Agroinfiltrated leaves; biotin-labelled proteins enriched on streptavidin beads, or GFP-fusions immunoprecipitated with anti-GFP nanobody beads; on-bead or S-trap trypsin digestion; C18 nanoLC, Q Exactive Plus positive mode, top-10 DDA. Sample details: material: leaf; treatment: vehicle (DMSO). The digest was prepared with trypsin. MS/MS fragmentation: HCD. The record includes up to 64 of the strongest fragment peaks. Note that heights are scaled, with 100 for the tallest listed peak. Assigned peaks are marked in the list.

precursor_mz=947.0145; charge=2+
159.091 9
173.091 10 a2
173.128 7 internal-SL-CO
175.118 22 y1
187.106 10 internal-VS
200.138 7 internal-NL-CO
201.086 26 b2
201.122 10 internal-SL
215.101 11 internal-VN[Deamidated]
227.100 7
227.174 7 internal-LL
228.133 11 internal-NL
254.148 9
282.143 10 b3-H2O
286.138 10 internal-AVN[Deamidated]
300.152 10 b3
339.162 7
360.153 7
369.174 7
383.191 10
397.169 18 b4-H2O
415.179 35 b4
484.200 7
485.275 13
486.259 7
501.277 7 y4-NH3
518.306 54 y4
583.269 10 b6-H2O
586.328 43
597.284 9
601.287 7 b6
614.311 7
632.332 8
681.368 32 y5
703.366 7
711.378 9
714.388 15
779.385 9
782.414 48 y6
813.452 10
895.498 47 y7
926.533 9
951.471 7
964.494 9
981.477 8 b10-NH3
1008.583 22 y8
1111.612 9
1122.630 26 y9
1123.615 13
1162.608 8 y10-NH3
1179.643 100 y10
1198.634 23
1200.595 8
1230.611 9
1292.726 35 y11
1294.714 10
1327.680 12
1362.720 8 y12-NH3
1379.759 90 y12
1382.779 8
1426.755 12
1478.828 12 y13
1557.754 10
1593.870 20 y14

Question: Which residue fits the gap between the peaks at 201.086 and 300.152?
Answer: It works out to 99.066, which fits valine (V) (residue mass 99.068).

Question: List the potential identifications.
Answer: EAVN[Deamidated]VSLGNLLTYPFVR
P(correct): 99%